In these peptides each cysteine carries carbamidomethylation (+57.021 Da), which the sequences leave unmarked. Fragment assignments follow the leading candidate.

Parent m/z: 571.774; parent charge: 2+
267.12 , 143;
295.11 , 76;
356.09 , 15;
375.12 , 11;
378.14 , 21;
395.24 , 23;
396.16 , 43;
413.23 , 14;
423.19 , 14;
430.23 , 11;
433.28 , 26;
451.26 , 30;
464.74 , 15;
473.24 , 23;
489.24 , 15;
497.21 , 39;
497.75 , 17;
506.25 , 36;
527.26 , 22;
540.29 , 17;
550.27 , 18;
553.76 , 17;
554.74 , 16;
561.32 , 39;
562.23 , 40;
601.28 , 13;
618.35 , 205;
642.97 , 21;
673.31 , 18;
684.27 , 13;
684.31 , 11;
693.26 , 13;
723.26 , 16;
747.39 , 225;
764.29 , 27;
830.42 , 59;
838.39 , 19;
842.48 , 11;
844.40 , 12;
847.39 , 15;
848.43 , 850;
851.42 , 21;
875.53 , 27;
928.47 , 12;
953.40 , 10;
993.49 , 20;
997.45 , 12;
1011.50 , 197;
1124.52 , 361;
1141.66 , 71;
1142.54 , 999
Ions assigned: y4+ (561.32); y5+ (618.35); y6+ (747.39); y7+ (848.43); y8+ (1011.50); y8++ (506.25); b2+ (295.11); b3+ (396.16); y7-H2O+ (830.42); y8-H2O+ (993.49); b3-H2O+ (378.14); b6-H2O+ (693.26); b7-H2O+ (764.29); a2+ (267.12); precursor+ (1142.54)
Best hit: MYTEGEAK(+86.04)K - 0.85
Formula: C49H79N11O18S; Theoretical neutral mass: 1141.5325 Da; Bond coverage: 5 of 8; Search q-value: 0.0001

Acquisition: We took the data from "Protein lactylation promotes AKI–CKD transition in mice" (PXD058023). This one is from Mus musculus. The sample: material: kidney. Proteins were subjected to digestion with trypsin. Mass spectrometer used: timsTOF Pro. Where isotope peaks gave a fragment's charge, it was converted to its singly charged m/z.